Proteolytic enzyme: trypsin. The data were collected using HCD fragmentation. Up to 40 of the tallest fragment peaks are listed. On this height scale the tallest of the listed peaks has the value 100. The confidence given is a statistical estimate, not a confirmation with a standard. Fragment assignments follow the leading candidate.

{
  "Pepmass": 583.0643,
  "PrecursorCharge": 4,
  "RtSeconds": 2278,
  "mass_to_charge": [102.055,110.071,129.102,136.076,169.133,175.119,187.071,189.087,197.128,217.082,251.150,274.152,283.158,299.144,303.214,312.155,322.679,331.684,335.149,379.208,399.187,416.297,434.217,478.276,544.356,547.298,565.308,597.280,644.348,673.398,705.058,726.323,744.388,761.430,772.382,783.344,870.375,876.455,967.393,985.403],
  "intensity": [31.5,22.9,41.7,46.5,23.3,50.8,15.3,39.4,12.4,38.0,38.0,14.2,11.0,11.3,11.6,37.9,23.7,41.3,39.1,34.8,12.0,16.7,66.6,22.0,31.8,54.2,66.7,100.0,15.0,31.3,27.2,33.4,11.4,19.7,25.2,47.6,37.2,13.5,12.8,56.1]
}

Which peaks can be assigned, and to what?
175.119	y1 +R
303.214	y2 +K
416.297	y3 +L
544.356	y4 +Q
673.398	y5 +E
644.348	y10(2+)
744.388	y12(2+) +AE
705.058	y17(3+)
217.082	b2 +SE
772.382	b13(2+)
312.155	b3-H2O
189.087	a2
102.055	imm. E

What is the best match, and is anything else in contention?
- SEIDRKIAEKDEEIEQLKR, probability 99%

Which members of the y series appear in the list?
y1, y2, y3, y4, y5, y10, y12 and y17.

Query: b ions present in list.
b2 and b13.